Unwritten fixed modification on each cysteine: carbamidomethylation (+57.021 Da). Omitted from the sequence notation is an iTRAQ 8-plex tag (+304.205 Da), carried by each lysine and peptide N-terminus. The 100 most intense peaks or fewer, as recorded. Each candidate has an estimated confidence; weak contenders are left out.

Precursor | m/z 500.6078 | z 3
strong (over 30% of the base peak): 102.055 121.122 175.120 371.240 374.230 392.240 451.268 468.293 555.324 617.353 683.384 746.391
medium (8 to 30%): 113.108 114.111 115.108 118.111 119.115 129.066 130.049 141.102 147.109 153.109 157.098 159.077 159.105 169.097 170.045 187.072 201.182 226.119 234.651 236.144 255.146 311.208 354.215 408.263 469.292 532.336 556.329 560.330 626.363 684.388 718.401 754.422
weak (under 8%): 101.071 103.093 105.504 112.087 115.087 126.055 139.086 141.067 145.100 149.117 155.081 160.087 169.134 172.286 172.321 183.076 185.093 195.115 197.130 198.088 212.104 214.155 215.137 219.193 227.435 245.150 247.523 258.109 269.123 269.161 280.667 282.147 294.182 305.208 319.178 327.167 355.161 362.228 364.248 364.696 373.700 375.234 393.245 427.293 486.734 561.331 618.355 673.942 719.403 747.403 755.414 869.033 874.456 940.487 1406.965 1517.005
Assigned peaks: [(175.120, "y1 +R"), (371.240, "y3 +PV"), (468.293, "y4 +P"), (234.651, "y4²⁺"), (555.324, "y5 +S"), (626.363, "y6 +A"), (683.384, "y7 +G"), (754.422, "y8 +A"), (940.487, "y10 +GE"), (392.240, "b1 +S"), (560.330, "b3 +PA"), (617.353, "b4 +G"), (746.391, "b5 +E"), (874.456, "b7 +AG"), (354.215, "y3-NH3"), (451.268, "y4-NH3"), (269.161, "y5-H2O²⁺"), (364.248, "a1"), (532.336, "a3"), (718.401, "a5"), (101.071, "internal AG-CO"), (129.066, "internal AG"), (141.067, "internal AS-H2O"), (141.102, "internal PA-CO"), (157.098, "internal SP-CO"), (159.077, "internal AS"), (169.097, "internal PA"), (169.134, "internal PV-CO"), (185.093, "internal SP"), (187.072, "internal GE"), (195.115, "internal PP"), (197.130, "internal PV"), (226.119, "internal PAG"), (258.109, "internal AGE"), (282.147, "internal SPP"), (294.182, "internal PPV"), (355.161, "internal PAGE"), (102.055, "immonium E"), (112.087, "immonium R-NH3"), (113.108, "reporter ion"), (114.111, "reporter ion"), (115.108, "reporter ion"), (118.111, "reporter ion"), (119.115, "reporter ion"), (121.122, "reporter ion"), (393.245, "b1 iso1"), (469.292, "y4 iso1"), (556.329, "y5 iso1"), (561.331, "b3 iso1"), (618.355, "b4 iso1"), (684.388, "y7 iso1"), (719.403, "a5 iso1")]
Top candidate: SPAGEAGASPPVR, 0.99
Modified residues: only the fixed ones | Calculated monoisotopic mass: 1498.8047 Da | Error: -2.1 ppm | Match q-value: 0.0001 | Protein's organism: Capra hircus | Observed mass: 1498.802 Da | Order not shown by the fragments: P2-A3, P11-V12

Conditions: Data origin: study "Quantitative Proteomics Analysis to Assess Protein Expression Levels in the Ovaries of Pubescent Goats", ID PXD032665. The biological material was derived from Capra hircus. Sample details: strain: Anhui white goat; material: ovary; itraq mix: prepubertal and pubertal ovaries. The proteins had been digested by trypsin. Mass spectrometer: Q Exactive HF.